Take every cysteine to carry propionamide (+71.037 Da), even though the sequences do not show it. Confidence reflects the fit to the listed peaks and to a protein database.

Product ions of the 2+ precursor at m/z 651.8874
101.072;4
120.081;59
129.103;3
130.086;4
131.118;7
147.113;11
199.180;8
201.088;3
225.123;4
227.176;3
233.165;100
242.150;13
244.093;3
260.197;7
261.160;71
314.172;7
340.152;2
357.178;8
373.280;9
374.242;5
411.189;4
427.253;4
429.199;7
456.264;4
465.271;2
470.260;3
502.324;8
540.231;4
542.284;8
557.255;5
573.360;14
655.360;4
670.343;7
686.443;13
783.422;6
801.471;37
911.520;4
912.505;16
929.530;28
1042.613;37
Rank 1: FLLQDIAELIK
Reliability: confident, 99%
Modifications: none; Chemical formula: C62H103N13O17; Error: +0.6 ppm; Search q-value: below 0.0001; Measured neutral mass: 1301.760 Da
Assignments: Q immonium (101.072), F immonium (120.081), y1-H2O (129.103), y1-NH3 (130.086), y1 (147.113), internal LL-CO (199.180), internal AE (201.088), internal LL (227.176), a2 (233.165), internal LQ (242.150), internal QD (244.093), y2 (260.197), b2 (261.160), internal IAE (314.172), internal LQD (357.178), y3 (373.280), b3 (374.242), internal IAEL (427.253), internal DIAE (429.199), y8-H2O^2+ (456.264), y8^2+ (465.271), internal LLQD (470.260), y4 (502.324), y5 (573.360), y6 (686.443), y7 (801.471), y8-H2O (911.520), y8-NH3 (912.505), y8 (929.530), y9 (1042.613)

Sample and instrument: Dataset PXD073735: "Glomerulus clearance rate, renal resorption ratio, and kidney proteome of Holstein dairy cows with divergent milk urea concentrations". The origin of the sample is Bos taurus. Experimental condition: strain: German Holstein; material: kidney cortex and medulla; medium: total mixed ration, 15% crude protein. Peptides were generated by digestion with trypsin. Instrument: Q Exactive HF.